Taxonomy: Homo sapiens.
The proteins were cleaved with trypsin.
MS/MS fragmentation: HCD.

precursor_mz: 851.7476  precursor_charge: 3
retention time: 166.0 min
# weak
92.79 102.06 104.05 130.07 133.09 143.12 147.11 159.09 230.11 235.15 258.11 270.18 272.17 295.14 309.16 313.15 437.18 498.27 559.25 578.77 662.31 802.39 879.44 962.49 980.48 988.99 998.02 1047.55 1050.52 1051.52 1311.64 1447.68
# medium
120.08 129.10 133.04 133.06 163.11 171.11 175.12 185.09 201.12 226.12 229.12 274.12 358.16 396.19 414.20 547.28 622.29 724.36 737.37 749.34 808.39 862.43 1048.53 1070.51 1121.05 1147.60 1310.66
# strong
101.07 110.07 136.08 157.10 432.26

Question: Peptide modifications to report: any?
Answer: Reportable modification: yes; deamidation on N19.

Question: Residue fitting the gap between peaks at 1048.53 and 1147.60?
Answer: Gap of 99.07 observed, consistent with residue mass 99.07 for valine (V).

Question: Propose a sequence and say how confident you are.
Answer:
1) SPQTYMDGLLHYVSVISDN(deam)SGLR (confidence 0.99)

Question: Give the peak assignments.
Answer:
175.12  y1
432.26  y4
547.28  y5
662.31  y6
749.34  y7
862.43  y8
1048.53  y10
1147.60  y11
1310.66  y12
724.36  y13 2+
988.99  y18 2+
1121.05  y20 2+
185.09  b2
313.15  b3
414.20  b4
622.29  b11 2+
980.48  y18-NH3 2+
295.14  b3-H2O
396.19  b4-H2O
559.25  b5-H2O
157.10  a2
143.12  internal GL-CO
171.11  internal GL
201.12  internal IS
226.12  internal PQ
230.11  internal QT
101.07  Q immonium
104.05  M immonium
110.07  H immonium
136.08  Y immonium

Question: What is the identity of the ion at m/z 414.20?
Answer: The peak at m/z 414.20 is b4: the first 4 residues (SPQT), charge 1+.